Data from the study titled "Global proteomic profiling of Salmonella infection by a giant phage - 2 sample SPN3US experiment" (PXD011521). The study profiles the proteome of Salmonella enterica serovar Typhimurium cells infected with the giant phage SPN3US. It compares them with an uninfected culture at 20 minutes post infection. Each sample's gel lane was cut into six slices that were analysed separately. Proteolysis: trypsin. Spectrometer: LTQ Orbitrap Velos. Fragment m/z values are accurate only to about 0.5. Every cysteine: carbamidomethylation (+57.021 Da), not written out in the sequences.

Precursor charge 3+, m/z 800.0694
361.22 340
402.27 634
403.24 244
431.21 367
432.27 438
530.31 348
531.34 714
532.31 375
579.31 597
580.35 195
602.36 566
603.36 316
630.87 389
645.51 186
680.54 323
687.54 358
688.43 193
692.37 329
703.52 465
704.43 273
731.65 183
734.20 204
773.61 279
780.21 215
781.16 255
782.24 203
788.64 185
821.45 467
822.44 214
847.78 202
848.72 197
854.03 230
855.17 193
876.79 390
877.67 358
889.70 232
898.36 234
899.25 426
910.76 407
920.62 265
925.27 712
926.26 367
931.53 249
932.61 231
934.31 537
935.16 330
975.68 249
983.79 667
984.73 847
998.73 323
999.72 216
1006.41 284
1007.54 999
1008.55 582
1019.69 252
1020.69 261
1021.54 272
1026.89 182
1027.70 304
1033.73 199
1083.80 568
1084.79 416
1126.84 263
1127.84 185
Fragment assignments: 361.22 y3 +DVK; 432.27 y4 +A; 579.31 y5 +F; 692.37 y6 +L; 821.45 y7 +E; 920.62 y8 +V; 1007.54 y9 +S; 1006.41 b9; 854.03 b16 2+; 910.76 b17 2+ +L; 1019.69 b19 2+ +FA; 1126.84 b21 2+ +DV; 580.35 y5 isotope; 822.44 y7 isotope; 1008.55 y9 isotope
Likeliest peptide: LAE[Methyl]GEEYTVGQSISVELFADVK
Match probability: 10%
Close rivals: LAEGE[Methyl]EYTVGQSISVELFADVK - 10%; LAEGEE[Methyl]YTVGQSISVELFADVK - 10%; anything else - 70%